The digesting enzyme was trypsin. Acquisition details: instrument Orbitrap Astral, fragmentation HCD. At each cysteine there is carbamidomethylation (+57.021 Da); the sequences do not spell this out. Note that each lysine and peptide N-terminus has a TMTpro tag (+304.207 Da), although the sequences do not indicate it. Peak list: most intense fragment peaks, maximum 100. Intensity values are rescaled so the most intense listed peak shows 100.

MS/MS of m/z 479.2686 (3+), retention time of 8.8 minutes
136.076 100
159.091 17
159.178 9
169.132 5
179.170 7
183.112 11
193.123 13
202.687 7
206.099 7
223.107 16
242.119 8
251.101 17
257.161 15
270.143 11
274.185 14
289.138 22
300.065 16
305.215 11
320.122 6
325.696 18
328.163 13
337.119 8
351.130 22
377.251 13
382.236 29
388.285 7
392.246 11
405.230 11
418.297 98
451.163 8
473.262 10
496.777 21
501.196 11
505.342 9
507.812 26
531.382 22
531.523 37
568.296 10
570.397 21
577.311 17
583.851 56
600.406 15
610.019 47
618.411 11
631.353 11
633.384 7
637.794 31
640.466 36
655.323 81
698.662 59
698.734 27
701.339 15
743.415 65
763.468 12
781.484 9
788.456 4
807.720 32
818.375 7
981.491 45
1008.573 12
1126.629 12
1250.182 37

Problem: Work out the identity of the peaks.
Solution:
274.185	y_2 +VR
405.230	y_3 +M
568.296	y_4 +Y
655.323	y_5 +S
328.163	y_5^2+
818.375	y_6 +Y
418.297	b_1 +L
531.382	b_2 +I
618.411	b_3 +S
781.484	b_4 +Y
257.161	y_2-NH3
600.406	b_3-H2O
763.468	b_4-H2O
473.262	prec-H2O^3+
501.196	int. SYSY
136.076	Y immonium
305.215	tag ion

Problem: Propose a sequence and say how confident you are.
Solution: LISYSYMVR
Estimated probability: 0.99

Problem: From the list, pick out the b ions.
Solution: b1, b2, b3 and b4.

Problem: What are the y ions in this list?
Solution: y2, y3, y4, y5 and y6.